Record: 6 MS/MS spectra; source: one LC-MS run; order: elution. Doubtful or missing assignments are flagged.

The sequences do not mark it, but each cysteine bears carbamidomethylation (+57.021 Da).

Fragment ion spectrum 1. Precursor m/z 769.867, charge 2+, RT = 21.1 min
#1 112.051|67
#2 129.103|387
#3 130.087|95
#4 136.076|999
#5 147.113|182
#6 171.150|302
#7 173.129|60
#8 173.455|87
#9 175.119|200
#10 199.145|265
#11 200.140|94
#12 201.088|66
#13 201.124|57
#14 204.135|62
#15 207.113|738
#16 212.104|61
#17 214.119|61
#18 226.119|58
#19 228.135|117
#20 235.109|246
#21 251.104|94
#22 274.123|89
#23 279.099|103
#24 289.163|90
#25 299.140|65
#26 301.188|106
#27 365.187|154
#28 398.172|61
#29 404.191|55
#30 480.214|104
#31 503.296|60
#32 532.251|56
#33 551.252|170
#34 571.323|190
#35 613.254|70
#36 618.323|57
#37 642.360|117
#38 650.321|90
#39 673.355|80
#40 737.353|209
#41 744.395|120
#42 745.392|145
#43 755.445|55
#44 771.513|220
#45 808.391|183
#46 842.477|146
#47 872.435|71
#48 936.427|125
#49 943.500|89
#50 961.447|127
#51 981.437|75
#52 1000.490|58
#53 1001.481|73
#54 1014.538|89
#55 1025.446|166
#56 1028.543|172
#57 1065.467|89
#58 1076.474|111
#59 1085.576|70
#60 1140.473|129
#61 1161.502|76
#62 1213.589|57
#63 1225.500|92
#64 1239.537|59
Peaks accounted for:
- 171.15: a2
- 175.12: y1
- 199.15: b2
- 503.30: y4
- 613.25: y10^2
- 618.32: y5
- 936.43: y8
- 1065.47: y9
- 1161.50: y10-64
- 1225.50: y10
Ranked matches:
- VVICEGNM[Oxidation]DNTLR at M+2 (prob. 0.85)
Theoretical neutral mass: 1535.7072 Da

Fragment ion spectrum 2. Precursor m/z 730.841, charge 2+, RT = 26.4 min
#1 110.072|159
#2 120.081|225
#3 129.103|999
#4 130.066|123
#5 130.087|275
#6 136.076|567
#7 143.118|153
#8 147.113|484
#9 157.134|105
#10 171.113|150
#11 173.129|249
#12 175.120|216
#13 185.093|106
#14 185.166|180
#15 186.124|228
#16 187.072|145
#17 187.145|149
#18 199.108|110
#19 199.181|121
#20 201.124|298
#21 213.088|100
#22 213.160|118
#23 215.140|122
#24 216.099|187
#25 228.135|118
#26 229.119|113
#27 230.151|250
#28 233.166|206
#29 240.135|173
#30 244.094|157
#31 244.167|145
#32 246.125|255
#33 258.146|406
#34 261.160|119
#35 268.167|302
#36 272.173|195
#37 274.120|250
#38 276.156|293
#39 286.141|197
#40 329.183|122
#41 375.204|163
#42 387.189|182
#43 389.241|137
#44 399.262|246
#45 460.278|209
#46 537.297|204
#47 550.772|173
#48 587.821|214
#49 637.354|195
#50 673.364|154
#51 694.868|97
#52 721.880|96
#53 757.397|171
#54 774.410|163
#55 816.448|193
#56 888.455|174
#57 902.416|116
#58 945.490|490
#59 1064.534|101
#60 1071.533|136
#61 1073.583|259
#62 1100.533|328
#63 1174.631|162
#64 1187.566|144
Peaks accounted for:
- 175.12: y1
- 246.13: a2
- 272.17: y2
- 274.12: b2
- 550.77: y10^2
- 673.36: y6
- 774.41: y7
- 888.46: y8
- 1100.53: y10
- 1187.57: y11
Ranked matches:
- SWSPN[Deamidated]NTSSNIPR (prob. 0.95)
Theoretical neutral mass: 1459.6692 Da | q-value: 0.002

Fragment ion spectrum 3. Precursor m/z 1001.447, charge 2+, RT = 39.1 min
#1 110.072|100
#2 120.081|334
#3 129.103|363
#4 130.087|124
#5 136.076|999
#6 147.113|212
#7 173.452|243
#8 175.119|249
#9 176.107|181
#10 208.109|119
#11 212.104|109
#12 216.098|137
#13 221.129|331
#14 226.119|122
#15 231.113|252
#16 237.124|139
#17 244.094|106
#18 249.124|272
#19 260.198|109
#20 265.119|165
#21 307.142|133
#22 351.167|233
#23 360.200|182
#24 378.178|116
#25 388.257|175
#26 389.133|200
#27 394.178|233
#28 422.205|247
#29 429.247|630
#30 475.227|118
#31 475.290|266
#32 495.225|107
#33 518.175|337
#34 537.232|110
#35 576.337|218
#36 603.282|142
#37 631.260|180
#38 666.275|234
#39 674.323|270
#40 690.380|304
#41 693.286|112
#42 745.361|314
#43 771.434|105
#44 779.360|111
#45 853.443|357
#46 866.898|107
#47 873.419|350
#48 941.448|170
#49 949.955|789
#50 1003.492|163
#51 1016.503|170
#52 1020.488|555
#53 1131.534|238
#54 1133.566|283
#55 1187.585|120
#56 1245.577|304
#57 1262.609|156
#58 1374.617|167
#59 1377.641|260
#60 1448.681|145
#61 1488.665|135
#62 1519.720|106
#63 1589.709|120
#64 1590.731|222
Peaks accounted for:
- 120.08: Imm-F
- 129.10: y1-18
- 130.09: y1-17
- 136.08: Imm-Y
- 147.11: y1
- 216.10: internal-SGA
- 221.13: a2
- 231.11: b2-18
- 249.12: b2
- 260.20: y2
- 388.26: y4
- 394.18: b3-18
- 475.29: y5
- 495.23: b4-18
- 576.34: y6
- 690.38: y7
- 853.44: y8
- 1016.50: y9
- 1131.53: y10
- 1245.58: y11
- 1374.62: y12
- 1488.67: y13
- 1589.71: y14
Ranked matches:
- FTYTNENDYYNTSGAIK at M+1 (prob. 0.99)
Theoretical neutral mass: 1999.8800 Da | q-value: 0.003

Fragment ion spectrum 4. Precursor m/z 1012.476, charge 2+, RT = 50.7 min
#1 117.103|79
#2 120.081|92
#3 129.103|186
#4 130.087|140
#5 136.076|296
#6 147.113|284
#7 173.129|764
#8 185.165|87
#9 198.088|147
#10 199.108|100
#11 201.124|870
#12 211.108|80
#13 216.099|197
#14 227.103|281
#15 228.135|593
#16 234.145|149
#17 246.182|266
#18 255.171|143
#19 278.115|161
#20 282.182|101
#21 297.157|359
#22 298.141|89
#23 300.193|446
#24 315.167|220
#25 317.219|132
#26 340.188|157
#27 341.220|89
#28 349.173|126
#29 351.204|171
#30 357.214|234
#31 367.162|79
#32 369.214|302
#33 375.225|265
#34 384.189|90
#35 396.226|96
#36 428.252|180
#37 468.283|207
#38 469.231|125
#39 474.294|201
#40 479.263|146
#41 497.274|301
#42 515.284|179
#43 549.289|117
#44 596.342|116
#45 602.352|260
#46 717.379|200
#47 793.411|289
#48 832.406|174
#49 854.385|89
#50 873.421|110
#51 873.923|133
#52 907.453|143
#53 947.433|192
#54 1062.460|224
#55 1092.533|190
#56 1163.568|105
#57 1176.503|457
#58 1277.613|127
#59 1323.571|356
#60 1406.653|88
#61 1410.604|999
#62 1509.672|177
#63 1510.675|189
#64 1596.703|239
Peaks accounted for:
- 120.08: Imm-F
- 129.10: y1-18
- 130.09: y1-17
- 136.08: Imm-Y
- 147.11: y1
- 234.15: y2
- 278.12: b2
- 349.17: y3
- 549.29: y5
- 793.41: y7
- 873.42: y16^2
- 873.92: y16^2 M+1
- 907.45: y8
- 1092.53: y10
- 1163.57: y11
- 1277.61: y12
- 1406.65: y13
Ranked matches:
- YNPELENAGQNPFSLDSK at M+1 (prob. 0.99)
Theoretical neutral mass: 2021.9330 Da | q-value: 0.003

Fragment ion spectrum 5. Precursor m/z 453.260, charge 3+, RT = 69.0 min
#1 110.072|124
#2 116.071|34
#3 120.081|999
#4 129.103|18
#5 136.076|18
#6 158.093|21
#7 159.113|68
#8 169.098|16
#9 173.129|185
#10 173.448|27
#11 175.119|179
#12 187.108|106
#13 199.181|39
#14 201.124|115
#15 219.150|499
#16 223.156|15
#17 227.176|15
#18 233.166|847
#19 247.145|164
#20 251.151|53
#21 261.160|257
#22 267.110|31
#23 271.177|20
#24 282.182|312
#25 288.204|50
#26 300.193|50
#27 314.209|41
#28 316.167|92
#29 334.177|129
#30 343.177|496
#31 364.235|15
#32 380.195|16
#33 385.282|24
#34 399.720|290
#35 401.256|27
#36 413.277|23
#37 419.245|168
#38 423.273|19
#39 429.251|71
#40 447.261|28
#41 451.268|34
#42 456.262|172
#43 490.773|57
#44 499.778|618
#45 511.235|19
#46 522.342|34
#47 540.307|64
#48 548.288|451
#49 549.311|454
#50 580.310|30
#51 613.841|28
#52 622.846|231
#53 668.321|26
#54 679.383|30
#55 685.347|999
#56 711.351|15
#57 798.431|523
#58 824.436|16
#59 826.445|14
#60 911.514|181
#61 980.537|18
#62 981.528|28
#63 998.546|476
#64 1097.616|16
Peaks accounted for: no ion series assigned
Ranked matches: not identified

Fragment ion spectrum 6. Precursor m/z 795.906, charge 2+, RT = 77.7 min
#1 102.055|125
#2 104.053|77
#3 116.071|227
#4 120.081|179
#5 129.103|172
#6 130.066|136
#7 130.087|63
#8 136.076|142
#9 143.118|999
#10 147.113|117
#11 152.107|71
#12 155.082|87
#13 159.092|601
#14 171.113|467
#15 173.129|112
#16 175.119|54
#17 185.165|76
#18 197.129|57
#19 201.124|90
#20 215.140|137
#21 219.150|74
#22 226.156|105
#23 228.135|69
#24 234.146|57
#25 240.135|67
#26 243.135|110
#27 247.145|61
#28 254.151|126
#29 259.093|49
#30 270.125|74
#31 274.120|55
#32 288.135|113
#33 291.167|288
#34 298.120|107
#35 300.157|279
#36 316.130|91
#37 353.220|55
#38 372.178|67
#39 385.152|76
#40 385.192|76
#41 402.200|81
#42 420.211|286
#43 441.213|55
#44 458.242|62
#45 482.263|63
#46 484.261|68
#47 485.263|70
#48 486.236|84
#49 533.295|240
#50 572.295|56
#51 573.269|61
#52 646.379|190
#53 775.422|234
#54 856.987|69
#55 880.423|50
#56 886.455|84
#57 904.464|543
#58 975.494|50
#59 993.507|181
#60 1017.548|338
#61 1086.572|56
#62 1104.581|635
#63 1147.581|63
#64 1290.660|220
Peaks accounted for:
- 102.06: Imm-E
- 129.10: y1-18
- 130.09: y1-17
- 143.12: a2
- 147.11: y1
- 159.09: Imm-W
- 171.11: b2
- 173.13: internal-SI-28
- 201.12: internal-SI
- 215.14: internal-LE-28
- 234.15: y2
- 243.14: internal-LE
- 259.09: internal-EE
- 274.12: internal-WS
- 288.14: internal-EW-28
- 291.17: y3
- 298.12: internal-EW-18
- 300.16: b3
- 316.13: internal-EW
- 372.18: internal-IEE
- 402.20: y4-18
- 420.21: y4
- 458.24: a4
- 485.26: internal-IEEL
- 486.24: b4
- 533.30: y5
- 573.27: b5
- 646.38: y6
- 775.42: y7
- 886.46: y8-18
- 904.46: y8
- 1017.55: y9
- 1086.57: y10-18
- 1104.58: y10
- 1290.66: y11
Ranked matches:
- GLEWSIEELLEGSK at M+1 (prob. 0.99)
Theoretical neutral mass: 1588.7985 Da | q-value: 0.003

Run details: The sample: organism: mouse cecal microbiota; treatment: 100% U-13C glucose labelling; medium: deoxygenated M9 medium with 0.3 g/L sodium thioglycolate; setting: anaerobic incubation. Digestion of the proteins employed trypsin. Instrument: Orbitrap Fusion Lumos, HCD.